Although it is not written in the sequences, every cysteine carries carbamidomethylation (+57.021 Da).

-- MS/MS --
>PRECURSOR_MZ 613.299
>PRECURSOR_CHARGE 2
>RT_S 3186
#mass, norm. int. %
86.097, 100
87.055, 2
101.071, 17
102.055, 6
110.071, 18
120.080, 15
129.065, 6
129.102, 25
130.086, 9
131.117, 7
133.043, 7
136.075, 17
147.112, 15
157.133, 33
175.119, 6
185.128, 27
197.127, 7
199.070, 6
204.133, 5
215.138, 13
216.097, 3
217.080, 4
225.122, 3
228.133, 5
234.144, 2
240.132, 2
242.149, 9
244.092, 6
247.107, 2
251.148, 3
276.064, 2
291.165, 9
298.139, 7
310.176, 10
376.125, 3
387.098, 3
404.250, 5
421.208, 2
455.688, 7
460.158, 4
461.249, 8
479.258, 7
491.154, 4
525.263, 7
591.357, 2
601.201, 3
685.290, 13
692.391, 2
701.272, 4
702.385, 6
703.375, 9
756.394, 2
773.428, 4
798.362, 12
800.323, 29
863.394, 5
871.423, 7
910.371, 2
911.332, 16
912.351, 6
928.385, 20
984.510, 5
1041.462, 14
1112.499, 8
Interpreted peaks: 147.112 -> y1; 310.176 -> y2; 525.263 -> y4; 685.290 -> y5; 800.323 -> y6; 928.385 -> y7; 1041.462 -> y8; 1112.499 -> y9; 185.128 -> b2; 129.102 -> y1-H2O; 130.086 -> y1-NH3; 421.208 -> y3-NH3; 910.371 -> y7-H2O; 455.688 -> y7-H2O^2; 157.133 -> a2; 216.097 -> internal SQ; 242.149 -> internal LQ; 244.092 -> internal QD; 276.064 -> internal DC; 376.125 -> internal CSQ; 491.154 -> internal QDCS; 86.097 -> imm L/I; 101.071 -> imm Q; 133.043 -> imm C(cam); 136.075 -> imm Y
Match: LALQDCSQYK (firm, 99%)
Modified residues: only the fixed ones
Molecular formula: C52H84N14O18S
Calculated monoisotopic mass: 1224.5809 Da
Cleavages seen: 8 of 9
Organism: Mytilus edulis
Measured neutral mass: 1224.583 Da
Residues the ladder does not order: S7-Q8
Probable co-eluting peptide: EIVHIQAGQCGNQIGSK, 3+, precursor 613.64. Ions: 234.144 -> y2; 291.165 -> y3; 404.250 -> y4; 479.258 -> b4; 703.375 -> y7

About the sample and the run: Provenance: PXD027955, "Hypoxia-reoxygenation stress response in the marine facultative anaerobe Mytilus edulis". Sample from Mytilus edulis. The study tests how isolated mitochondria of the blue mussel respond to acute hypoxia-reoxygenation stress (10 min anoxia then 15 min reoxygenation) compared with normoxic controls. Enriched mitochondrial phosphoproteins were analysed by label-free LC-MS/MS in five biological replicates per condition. Sample conditions: material: digestive gland mitochondria; extract: phosphoprotein enrichment; treatment: normoxic control. The proteins had been digested by trypsin. MS used: Q Exactive.